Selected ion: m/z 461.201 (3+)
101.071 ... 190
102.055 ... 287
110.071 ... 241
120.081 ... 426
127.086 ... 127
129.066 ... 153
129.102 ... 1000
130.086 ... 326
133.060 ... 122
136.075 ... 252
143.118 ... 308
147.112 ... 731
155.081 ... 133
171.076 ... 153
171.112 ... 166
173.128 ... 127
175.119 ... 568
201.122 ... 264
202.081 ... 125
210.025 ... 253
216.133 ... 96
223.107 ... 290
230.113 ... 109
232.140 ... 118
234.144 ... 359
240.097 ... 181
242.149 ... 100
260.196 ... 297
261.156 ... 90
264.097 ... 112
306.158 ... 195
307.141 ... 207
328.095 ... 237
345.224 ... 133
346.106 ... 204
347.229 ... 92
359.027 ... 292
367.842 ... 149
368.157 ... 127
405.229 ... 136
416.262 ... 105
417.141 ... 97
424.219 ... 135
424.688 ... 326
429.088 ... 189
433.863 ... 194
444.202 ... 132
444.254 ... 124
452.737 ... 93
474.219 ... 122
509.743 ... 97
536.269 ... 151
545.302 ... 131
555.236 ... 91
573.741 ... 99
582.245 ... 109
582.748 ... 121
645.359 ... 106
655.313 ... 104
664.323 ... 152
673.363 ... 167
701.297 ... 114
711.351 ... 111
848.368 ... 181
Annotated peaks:
* 101.07 = imm. Q
* 102.06 = a1
* 110.07 = imm. H
* 120.08 = imm. F
* 129.10 = y1-H2O
* 130.09 = y1-NH3
* 147.11 = y1
* 307.14 = y2
* 346.11 = b3-H2O
* 417.14 = b4-H2O
* 424.69 = y6++
* 444.20 = y3
* 474.22 = y7++
* 509.74 = y8++
* 555.24 = y4-NH3
* 701.30 = y5
* 848.37 = y6
Peptide matches:
1) ESM(ox)AVFEQHC(cam)K (secure, 99%)
Modifications: oxidation on M3 and carbamidomethylation on C10
Formula: C57H88N16O20S2
Theoretical neutral mass: 1380.5802 Da
Share of listed intensity explained: 37%
Bond coverage: 7 of 10
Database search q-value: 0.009
Protein: Mitogen-activated protein kinase kinase kinase 7 (MAP3K7, O43318)
Residues: 518-528
Species: Homo sapiens
Observed mass: 1380.581 Da
Order taken from the database: E1-M3, E7-Q8

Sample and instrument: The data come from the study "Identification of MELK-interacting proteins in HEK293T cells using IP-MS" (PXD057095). The biological source of the sample is Homo sapiens. Experimental condition: strain: HEK293T; material: cell lysate; extract: anti-FLAG immunoprecipitate, 3×FLAG peptide eluate; time: 48 h after transfection. Digested with trypsin. MS instrument: Q Exactive HF | fragmentation: HCD.